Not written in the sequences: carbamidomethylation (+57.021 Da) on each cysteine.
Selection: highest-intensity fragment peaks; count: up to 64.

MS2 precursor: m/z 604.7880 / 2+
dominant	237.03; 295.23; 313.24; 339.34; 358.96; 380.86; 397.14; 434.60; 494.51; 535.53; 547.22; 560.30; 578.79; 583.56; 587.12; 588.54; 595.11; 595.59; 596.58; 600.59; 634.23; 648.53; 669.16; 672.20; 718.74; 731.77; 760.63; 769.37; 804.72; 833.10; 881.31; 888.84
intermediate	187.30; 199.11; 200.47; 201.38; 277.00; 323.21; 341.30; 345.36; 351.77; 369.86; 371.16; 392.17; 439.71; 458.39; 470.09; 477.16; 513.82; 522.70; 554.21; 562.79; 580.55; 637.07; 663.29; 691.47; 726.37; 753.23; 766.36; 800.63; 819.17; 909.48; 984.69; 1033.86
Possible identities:
* AANATMATSGSAR (high, 90%)
Theoretical neutral mass: 1207.5615 Da
Mass error: -0.1 ppm
Bonds covered: 3 of 12
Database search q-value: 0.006
Protein: Eukaryotic initiation factor 4A-III (Eif4a3, Q91VC3)
Location: 2-14
Taxon: Mus musculus
Residues whose order the peaks leave open: A1-A4, T5-M6, A7-T8, S9-R13
Fragment assignments:
y_5 477.16
b_6 560.30
p-H2O^2 595.59
y_9 881.31

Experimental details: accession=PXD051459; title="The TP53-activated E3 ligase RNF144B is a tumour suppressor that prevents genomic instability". The material is from Mus musculus. The study asks which proteins the TP53 target E3 ubiquitin ligase RNF144B controls during suppression of transformation. Oncogene-expressing (E1A and HRas G12V) mouse embryonic fibroblasts carrying a control shRNA against Renilla luciferase or an shRNA against Rnf144b were compared by label-free steady-state proteomics in three biological replicates each. Recorded for this sample: material: oncogene-expressing (E1A, HRas G12V) mouse embryonic fibroblasts; genotype: Rnf144b knockdown (shRNA); medium: DMEM with 10% FBS. Peptides were produced with trypsin as the protease. For these measurements the instrument was Orbitrap Eclipse and fragmentation was done by HCD. Fragment tolerance: 0.5 m/z.